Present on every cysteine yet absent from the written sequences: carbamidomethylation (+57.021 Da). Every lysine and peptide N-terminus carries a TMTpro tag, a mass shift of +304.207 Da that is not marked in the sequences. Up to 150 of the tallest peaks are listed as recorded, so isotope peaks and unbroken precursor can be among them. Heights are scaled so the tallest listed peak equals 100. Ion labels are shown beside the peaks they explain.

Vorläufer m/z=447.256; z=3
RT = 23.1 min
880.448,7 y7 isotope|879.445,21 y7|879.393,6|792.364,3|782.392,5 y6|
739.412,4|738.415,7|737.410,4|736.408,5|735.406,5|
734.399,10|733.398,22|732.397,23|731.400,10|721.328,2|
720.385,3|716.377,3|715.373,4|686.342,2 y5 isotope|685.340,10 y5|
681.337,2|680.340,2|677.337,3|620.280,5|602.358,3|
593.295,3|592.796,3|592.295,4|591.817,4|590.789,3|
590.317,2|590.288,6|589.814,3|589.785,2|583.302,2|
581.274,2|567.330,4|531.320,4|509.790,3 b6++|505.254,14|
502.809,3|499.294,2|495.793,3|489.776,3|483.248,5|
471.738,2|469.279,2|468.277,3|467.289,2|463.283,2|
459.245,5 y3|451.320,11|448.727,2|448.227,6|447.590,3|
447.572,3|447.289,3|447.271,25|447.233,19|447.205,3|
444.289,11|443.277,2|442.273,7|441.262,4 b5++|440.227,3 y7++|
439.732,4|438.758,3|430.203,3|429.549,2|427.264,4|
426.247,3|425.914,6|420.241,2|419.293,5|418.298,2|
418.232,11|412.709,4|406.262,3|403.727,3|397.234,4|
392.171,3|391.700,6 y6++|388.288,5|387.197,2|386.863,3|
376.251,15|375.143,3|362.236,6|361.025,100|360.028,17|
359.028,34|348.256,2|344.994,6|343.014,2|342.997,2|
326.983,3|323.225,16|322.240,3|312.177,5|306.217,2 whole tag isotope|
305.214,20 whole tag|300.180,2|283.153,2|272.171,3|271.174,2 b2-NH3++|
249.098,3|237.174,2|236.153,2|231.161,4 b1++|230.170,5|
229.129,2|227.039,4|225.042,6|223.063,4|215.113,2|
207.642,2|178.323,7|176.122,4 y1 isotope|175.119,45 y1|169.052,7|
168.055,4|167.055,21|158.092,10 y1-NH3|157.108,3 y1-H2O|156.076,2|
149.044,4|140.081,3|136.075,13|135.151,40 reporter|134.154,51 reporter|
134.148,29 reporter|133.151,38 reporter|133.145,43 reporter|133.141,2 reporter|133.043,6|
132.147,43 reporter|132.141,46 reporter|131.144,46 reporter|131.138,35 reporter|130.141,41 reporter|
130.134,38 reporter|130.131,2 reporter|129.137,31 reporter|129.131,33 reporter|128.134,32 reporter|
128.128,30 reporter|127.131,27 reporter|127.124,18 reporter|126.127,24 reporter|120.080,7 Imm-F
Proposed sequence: RPPPEHFR
Confidence in the match: firm, 99%
Other possibilities: none close
Modified residues: only the fixed ones
Calculated mass: 1338.7481 Da
Explained intensity: 54%
Bonds covered: 6 of 7
Protein: RNA-binding protein 12B (RBM12B, Q8IXT5)
Species: Homo sapiens
Observed mass: 1338.746 Da
Stretches of unproven order: P4-E5

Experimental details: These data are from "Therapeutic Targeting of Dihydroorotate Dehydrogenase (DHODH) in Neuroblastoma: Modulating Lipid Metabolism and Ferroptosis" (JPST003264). Origin (species): Homo sapiens. The study tests whether the multi-kinase inhibitor Regorafenib acts through DHODH inhibition in neuroblastoma. Proteomes of SK-N-BE(2)C cells treated with Regorafenib or DMSO were compared with DHODH shRNA knockdown and LacZ control cells, three biological replicates each. All samples were multiplexed in one TMTpro 18-plex set and fractionated. Sample conditions: strain: SK-N-BE(2)C; material: cells; medium: DMEM with 10% fetal bovine serum; mixed conditions: Regorafenib vs DMSO vehicle, DHODH shRNA knockdown vs LacZ control; fraction: fraction 7. For digestion, trypsin was used. These are HCD spectra acquired on Orbitrap Fusion Lumos.